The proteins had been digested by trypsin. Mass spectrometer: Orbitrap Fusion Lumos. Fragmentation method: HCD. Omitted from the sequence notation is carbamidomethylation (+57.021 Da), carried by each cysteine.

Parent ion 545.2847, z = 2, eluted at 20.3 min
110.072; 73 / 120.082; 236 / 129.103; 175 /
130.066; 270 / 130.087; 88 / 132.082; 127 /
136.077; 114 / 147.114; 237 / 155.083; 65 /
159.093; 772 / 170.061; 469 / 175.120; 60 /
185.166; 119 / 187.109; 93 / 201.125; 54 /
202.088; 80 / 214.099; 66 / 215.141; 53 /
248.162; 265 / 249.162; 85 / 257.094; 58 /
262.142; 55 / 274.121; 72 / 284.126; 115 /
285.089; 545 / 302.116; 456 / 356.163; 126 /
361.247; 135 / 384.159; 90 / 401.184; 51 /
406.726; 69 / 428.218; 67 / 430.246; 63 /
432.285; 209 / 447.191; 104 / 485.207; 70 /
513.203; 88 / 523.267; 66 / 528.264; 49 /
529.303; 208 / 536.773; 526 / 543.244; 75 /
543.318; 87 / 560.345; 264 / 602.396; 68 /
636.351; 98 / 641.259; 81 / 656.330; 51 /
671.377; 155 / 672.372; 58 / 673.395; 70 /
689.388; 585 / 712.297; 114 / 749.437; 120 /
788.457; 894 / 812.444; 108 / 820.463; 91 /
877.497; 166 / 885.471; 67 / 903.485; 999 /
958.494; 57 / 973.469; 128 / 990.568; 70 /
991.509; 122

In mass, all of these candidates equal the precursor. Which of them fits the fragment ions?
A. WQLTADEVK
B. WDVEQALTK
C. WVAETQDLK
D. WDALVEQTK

The answer is B.

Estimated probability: 99%
Peak annotations:
147.114	y1
248.162	y2
361.247	y3
432.285	y4
560.345	y5
689.388	y6
788.457	y7
903.485	y8
302.116	b2
401.184	b3
129.103	y1-H2O
130.087	y1-NH3
543.318	y5-NH3
671.377	y6-H2O
885.471	y8-H2O
641.259	b5-NH3
712.297	b6-NH3
274.121	a2
536.773	p-NH3(2+)
215.141	LT internal
428.218	VEQA internal
159.093	Imm-W